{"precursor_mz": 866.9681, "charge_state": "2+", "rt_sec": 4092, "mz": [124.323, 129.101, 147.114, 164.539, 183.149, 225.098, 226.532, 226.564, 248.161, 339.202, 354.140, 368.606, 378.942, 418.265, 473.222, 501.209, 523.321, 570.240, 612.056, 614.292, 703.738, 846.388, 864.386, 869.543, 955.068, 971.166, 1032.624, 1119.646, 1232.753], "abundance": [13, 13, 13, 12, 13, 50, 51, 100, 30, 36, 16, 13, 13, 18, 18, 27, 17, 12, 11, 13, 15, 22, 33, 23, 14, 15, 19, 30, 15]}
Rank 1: HSEFISYPIQLAVTK
Probability: 0.99
Mods: none; Theoretical neutral mass: 1731.9196 Da; Precursor mass error: +1.2 ppm; Explained intensity: 53%; Bonds covered: 9 of 14; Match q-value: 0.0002
Labelled peaks:
- y1, 147.11
- y2, 248.16
- y4, 418.27
- y8, 869.54
- y9, 1032.62
- y10, 1119.65
- b2, 225.10
- b3, 354.14
- b4, 501.21
- b5, 614.29
- b7, 864.39
- y1-H2O, 129.10
- b7-H2O, 846.39
- internal PIQ, 339.20
- internal PIQLA, 523.32

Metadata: Taxonomy: Fomitopsis pinicola. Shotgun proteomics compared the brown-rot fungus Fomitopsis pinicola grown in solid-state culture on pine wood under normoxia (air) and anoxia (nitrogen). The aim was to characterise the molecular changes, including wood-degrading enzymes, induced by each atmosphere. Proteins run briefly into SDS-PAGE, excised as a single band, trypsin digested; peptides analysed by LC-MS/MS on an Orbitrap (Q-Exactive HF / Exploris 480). Digestion: trypsin. The experiment used Orbitrap Exploris 480 as its mass spectrometer.